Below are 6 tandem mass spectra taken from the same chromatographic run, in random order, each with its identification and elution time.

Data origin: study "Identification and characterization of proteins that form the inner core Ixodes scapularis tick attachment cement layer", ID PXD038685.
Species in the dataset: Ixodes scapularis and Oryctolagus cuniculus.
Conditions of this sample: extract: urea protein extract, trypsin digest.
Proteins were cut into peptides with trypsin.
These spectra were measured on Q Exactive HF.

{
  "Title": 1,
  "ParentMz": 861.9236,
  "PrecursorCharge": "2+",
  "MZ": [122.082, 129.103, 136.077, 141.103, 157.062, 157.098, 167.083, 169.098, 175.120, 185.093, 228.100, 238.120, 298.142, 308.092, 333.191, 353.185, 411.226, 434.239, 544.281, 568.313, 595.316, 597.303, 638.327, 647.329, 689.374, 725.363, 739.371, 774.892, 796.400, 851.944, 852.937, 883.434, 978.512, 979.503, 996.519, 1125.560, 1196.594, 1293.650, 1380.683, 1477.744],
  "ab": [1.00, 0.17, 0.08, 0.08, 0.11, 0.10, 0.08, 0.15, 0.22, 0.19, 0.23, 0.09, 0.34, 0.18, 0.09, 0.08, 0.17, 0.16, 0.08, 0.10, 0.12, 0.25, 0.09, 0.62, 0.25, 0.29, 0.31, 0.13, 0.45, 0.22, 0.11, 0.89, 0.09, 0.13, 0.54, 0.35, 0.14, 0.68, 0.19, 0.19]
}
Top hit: SSAPSPAELSAQYTASR [99%]
Marked peaks:
136.077 → imm. Y
141.103 → internal AP-CO
157.062 → b2-H2O
157.098 → internal PS-CO
167.083 → internal PS-H2O
169.098 → internal AP
175.120 → y1
185.093 → internal PS
228.100 → b3-H2O
298.142 → internal PAE
333.191 → y3
353.185 → internal APSP
411.226 → internal PAEL
434.239 → y4
595.316 → internal PSPAEL
597.303 → y5
638.327 → y12-H2O++
647.329 → y12++
725.363 → y6
739.371 → y14++
774.892 → y15++
796.400 → y7
883.434 → y8
978.512 → y9-H2O
996.519 → y9
1125.560 → y10
1196.594 → y11
1293.650 → y12
1380.683 → y13
1477.744 → y14
RT: 69.4 min

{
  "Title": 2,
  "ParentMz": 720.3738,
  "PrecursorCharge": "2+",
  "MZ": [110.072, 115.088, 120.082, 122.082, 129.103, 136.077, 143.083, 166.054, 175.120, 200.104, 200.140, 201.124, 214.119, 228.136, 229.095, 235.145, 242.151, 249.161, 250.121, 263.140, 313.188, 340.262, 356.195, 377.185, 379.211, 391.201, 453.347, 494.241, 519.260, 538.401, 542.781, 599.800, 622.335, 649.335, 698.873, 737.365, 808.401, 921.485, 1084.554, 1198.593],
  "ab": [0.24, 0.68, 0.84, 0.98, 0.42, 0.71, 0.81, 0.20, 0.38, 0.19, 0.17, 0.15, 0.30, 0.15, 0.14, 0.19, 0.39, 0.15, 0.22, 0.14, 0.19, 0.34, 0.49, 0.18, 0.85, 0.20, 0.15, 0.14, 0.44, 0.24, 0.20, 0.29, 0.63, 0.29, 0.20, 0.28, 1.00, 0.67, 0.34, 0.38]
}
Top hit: (+43.01)-VVNYIADKDGFR [90%]
Marked peaks:
115.088 → a1
120.082 → imm. F
136.077 → imm. Y
143.083 → b1
175.120 → y1
214.119 → internal VN
242.151 → b2
356.195 → b3
377.185 → internal VNY
379.211 → y3
391.201 → internal NYI
494.241 → y4
519.260 → b4
542.781 → y9++
599.800 → y10++
622.335 → y5
649.335 → y11++
737.365 → y6
808.401 → y7
921.485 → y8
1084.554 → y9
1198.593 → y10
RT: 97.9 min

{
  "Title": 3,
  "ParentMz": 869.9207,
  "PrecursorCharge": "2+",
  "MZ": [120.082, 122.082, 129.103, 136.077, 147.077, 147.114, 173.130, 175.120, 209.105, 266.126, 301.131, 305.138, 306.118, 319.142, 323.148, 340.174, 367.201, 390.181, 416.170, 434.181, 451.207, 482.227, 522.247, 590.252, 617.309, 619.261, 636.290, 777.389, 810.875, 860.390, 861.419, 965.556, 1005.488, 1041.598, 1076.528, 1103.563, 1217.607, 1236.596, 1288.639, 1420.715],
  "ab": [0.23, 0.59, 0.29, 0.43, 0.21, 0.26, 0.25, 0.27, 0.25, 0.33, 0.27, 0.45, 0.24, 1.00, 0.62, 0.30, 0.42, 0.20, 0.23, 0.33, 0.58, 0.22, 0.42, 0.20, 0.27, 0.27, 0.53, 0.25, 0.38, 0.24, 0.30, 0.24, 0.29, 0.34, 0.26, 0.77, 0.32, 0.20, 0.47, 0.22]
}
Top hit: ANHQANPEFLNLAHY [99%]
Marked peaks:
120.082 → imm. F
136.077 → imm. Y
209.105 → internal AH
266.126 → internal HQ
301.131 → y2-H2O
305.138 → b3-H2O
306.118 → b3-NH3
319.142 → y2
323.148 → b3
390.181 → y3
434.181 → b4-NH3
451.207 → b4
522.247 → b5
617.309 → y5
619.261 → b6-NH3
636.290 → b6
777.389 → y13++
861.419 → parent-NH3++
1103.563 → y9
1217.607 → y10
1236.596 → b11
1288.639 → y11
1420.715 → b13
RT: 86.3 min

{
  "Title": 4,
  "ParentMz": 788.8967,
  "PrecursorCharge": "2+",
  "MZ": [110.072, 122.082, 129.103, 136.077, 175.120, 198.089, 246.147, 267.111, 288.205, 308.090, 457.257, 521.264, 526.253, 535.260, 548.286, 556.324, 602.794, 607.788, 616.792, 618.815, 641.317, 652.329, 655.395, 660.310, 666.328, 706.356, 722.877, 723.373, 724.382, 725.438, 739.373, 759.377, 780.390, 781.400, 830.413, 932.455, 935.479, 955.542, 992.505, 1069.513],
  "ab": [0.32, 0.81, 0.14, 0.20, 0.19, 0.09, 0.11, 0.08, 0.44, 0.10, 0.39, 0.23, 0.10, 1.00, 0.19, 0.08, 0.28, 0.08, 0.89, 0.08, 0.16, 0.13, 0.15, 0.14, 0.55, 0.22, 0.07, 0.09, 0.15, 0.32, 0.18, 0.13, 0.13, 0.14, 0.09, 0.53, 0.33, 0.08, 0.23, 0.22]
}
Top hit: YRLDGTPEHYVIN [99%]
Marked peaks:
110.072 → imm. H
136.077 → imm. Y
246.147 → y2
267.111 → internal EH
526.253 → b9-H2O++
535.260 → b9++
548.286 → b4
607.788 → b10-H2O++
616.792 → b10++
666.328 → b11++
706.356 → b6
722.877 → b12++
723.373 → b12++ iso1
780.390 → parent-NH3++
932.455 → b8
1069.513 → b9
RT: 71.0 min

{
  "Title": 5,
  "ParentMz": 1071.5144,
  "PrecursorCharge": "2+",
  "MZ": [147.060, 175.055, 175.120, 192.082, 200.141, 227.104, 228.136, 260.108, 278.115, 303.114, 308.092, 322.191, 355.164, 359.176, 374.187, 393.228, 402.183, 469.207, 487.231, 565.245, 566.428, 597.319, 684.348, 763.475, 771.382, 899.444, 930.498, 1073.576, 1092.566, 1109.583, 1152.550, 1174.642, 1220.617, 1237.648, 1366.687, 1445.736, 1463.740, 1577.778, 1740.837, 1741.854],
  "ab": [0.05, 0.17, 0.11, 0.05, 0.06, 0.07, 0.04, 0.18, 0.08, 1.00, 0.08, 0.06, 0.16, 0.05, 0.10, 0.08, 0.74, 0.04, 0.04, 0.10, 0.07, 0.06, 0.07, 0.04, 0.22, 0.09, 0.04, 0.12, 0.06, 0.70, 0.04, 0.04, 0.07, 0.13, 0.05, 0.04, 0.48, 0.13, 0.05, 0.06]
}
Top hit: (+43.01)-MQVYNPEQPLQSSGFAFR [90%]
Marked peaks:
147.060 → a1
175.055 → b1
175.120 → y1
200.141 → internal QV-CO
227.104 → internal PE
228.136 → internal QV
278.115 → internal YN
303.114 → b2
322.191 → y2
355.164 → internal PEQ
374.187 → a3
393.228 → y3
402.183 → b3
469.207 → internal NPEQ
565.245 → b4
597.319 → y5
684.348 → y6
771.382 → y7
899.444 → y8
1092.566 → y10-NH3
1109.583 → y10
1220.617 → y11-NH3
1237.648 → y11
1366.687 → y12
1445.736 → y13-H2O
1463.740 → y13
1577.778 → y14
1740.837 → y15
1741.854 → y15 iso1
RT: 103.4 min

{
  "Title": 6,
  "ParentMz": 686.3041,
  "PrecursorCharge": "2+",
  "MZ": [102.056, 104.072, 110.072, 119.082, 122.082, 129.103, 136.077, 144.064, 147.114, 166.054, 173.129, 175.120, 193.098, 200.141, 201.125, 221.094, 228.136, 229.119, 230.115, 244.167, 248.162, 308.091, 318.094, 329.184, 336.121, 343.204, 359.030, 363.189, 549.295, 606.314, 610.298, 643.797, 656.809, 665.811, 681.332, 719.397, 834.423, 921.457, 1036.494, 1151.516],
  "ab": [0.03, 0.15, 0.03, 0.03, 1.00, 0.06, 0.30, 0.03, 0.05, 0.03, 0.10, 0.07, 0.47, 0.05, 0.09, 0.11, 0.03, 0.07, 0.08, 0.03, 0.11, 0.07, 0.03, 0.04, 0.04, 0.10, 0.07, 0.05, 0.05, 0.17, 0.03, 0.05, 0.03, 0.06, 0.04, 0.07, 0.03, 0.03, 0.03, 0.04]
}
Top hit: GYDDSDIGSVDTK [99%]
Marked peaks:
129.103 → y1-H2O
136.077 → imm. Y
147.114 → y1
193.098 → a2
221.094 → b2
248.162 → y2
318.094 → internal DDS
336.121 → b3
363.189 → y3
549.295 → y5
606.314 → y6
719.397 → y7
834.423 → y8
921.457 → y9
1036.494 → y10
1151.516 → y11
RT: 54.2 min